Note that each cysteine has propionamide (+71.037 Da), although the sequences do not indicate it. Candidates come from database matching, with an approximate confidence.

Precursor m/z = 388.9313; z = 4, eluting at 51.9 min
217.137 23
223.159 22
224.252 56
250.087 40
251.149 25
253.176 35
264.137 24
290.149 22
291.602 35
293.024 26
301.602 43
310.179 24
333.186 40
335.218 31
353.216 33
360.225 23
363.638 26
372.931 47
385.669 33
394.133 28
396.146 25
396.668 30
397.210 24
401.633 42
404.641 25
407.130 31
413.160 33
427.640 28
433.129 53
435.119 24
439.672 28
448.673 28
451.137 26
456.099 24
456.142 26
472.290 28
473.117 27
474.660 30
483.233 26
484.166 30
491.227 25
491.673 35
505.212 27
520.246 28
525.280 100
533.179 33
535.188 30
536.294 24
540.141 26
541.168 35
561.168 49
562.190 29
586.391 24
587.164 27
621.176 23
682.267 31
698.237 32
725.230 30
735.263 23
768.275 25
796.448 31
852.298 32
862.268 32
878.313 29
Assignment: not identified
Precursor neutral mass: 1551.696 Da

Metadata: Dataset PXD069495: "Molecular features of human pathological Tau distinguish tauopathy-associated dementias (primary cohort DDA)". Sample organism: Homo sapiens. Sample conditions: material: cerebral cortex; clinical group: Alzheimer disease; extract: sarkosyl-insoluble fraction. The digestion used trypsin. The experiment used timsTOF Pro as its mass spectrometer.